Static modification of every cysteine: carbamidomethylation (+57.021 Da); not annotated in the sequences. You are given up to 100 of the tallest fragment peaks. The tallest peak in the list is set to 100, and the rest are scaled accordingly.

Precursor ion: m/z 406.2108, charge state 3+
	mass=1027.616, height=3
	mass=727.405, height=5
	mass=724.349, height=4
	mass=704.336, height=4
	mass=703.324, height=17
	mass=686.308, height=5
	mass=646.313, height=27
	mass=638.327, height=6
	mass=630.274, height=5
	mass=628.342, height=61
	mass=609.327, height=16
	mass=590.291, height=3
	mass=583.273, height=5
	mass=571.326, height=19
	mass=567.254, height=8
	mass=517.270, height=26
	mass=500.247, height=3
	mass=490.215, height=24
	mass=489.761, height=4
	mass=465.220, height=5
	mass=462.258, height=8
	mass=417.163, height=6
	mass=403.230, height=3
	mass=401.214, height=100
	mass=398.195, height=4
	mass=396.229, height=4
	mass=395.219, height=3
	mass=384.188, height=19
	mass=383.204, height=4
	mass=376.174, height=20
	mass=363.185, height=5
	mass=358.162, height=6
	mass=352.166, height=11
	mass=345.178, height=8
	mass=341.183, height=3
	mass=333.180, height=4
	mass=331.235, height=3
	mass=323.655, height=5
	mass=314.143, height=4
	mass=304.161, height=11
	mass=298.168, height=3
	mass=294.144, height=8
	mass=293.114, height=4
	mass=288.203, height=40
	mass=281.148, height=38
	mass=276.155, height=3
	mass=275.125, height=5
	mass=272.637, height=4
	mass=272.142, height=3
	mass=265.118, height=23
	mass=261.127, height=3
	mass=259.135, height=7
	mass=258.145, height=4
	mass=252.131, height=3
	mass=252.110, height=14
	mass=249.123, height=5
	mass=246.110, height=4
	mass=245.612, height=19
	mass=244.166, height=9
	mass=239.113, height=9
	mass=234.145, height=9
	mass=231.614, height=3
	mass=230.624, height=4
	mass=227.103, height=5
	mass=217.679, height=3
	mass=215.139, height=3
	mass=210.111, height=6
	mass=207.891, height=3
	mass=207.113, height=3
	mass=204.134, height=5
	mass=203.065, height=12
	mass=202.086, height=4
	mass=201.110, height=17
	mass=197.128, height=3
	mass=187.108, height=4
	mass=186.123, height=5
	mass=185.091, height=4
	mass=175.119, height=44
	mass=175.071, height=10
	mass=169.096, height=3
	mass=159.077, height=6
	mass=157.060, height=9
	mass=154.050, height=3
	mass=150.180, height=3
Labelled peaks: y1 (175.119); y3²⁺ (201.110); int(PE) (227.103); b2 (239.113); b4²⁺ (245.612); int(HN) (252.110); int(HH) (275.125); y2 (304.161); b6²⁺ (323.655); b7²⁺ (352.166); b3-H2O (358.162); b3 (376.174); y3-H2O (383.204); y3-NH3 (384.188); y3 (401.214); y9²⁺ (489.761); b4 (490.215); y5 (571.326); y6 (628.342); b6 (646.313); b7-NH3 (686.308); b7 (703.324); y7 (727.405)
Candidates, best first: {"THHNVGGLPER": "99%"}
Modified residues: none
Chemical formula: C51H81N19O16
Explained intensity: 53%
Cleavages seen: 9 of 10
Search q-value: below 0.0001
Source protein: GMP synthase [glutamine-hydrolyzing] (guaA, O66601)
Position in protein: 342-352
Neutral mass: 1215.611 Da
Stretches of unproven order: T1-H2

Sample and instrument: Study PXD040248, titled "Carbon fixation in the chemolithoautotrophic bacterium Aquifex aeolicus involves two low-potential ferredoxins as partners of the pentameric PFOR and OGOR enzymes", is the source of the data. Sample from Aquifex aeolicus. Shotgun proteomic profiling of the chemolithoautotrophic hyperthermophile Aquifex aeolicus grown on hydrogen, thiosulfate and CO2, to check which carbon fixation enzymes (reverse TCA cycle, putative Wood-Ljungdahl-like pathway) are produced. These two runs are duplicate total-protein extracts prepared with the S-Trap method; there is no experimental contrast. The protease here was trypsin. Acquired on Q Exactive with HCD.